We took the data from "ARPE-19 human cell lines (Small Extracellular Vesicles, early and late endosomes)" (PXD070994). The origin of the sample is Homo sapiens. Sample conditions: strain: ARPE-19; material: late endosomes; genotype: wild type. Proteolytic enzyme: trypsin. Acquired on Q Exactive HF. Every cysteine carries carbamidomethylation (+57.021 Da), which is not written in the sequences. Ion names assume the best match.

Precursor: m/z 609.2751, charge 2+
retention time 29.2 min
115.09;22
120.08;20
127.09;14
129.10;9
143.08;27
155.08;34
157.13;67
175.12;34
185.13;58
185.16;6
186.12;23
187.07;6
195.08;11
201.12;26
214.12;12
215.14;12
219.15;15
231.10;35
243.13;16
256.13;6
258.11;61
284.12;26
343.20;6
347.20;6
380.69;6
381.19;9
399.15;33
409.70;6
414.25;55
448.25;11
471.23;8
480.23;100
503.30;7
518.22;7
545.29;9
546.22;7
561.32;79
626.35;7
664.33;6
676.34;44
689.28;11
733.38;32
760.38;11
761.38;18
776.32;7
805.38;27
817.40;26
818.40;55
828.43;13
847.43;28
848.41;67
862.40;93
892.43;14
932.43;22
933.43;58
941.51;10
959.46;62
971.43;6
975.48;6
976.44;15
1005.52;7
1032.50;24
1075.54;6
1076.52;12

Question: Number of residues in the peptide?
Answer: Residue count: 11.

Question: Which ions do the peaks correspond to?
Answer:
- 120.08: imm F
- 175.12: y1+
- 231.10: a2+
- 284.12: internal-EPG
- 399.15: internal-PGED
- 414.25: y4+
- 471.23: y9-H2O++
- 480.23: y9++
- 546.22: internal-PGEDF
- 561.32: y5+
- 676.34: y6+
- 805.38: y7+
- 862.40: y8+
- 959.46: y9+

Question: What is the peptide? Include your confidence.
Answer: {"EEPGEDFPAAR": 0.99}
Likely co-fragmented peptide: ALVDGPCTQVR/2 at m/z 608.31, with b2+ 185.13, y4+ 503.30, y6+ 760.38, y7+ 817.40, y8+ 932.43